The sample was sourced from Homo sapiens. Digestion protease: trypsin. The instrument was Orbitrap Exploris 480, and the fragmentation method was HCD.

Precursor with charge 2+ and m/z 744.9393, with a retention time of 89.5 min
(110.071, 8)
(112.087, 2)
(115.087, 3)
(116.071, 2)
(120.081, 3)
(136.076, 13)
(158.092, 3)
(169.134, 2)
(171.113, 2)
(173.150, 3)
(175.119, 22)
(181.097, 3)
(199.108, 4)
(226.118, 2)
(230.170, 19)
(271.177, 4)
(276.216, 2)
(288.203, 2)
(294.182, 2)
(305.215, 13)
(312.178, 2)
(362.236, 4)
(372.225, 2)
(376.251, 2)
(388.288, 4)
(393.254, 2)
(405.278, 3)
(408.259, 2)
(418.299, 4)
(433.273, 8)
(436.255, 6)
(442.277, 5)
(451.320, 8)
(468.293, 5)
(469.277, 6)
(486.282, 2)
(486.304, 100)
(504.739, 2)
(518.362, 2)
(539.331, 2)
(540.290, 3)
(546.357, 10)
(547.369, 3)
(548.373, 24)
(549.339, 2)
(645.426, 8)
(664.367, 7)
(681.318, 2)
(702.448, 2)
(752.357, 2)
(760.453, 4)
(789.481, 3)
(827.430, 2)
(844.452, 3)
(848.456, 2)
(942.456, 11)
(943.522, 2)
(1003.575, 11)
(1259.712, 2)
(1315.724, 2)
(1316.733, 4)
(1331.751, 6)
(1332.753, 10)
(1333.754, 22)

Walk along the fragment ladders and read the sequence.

The precursor at m/z 744.9393, charge 2+, has a neutral mass of 1487.864 Da.

We read the y series from the C-terminus, starting from water plus a proton (19.018):
y1 175.119: +156.101 = R
y2 288.203: +113.084 = L/I
y4 486.304: +198.101 = possibly P + T (order not shown)
y 844.452: +358.148 = a stretch of undetermined residues
y 943.522: +99.070 = V
Last y ion to MH+: 545.35 = possibly L/I + Q, after taking off the terminal +304.21 (order not shown)

b-ion series, N-terminus onward, starting at 1.007 (a proton):
b1 362.236: +361.229 = G with the terminal +304.21
b2 433.273: +71.037 = A
b3 546.357: +113.084 = L/I
b4 645.426: +99.069 = V
b5 702.448: +57.022 = G
b6 789.481: +87.033 = S
b8 1003.575: +214.094 = possibly D + V (order not shown)

Result: (tmtpro)-GALVGS{214.094}{198.101}LR, incomplete where a mass is shown. Mass does not tell L from I, so L stands for either.

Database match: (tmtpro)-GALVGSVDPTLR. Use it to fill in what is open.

214.094 = VD (calculated 214.095)
198.101 = PT (calculated 198.100)
Its calculated mass is 1487.863 Da, and the precursor gives 1487.864.

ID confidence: almost certain
Ions assigned:
175.119	y(1) +R
288.203	y(2) +L
486.304	y(4) +PT
844.452	y(8)
943.522	y(9) +V
362.236	b(1) +(tmtpro)-G
433.273	b(2) +A
546.357	b(3) +L
645.426	b(4) +V
702.448	b(5) +G
789.481	b(6) +S
1003.575	b(8) +VD
158.092	y(1)-NH3
271.177	y(2)-NH3
372.225	y(3)-NH3
468.293	y(4)-H2O
469.277	y(4)-NH3
827.430	y(8)-NH3
405.278	a(2)
518.362	a(3)
171.113	int PT-CO
181.097	int PT-H2O
199.108	int PT
112.087	imm. R-NH3
305.215	cleaved tag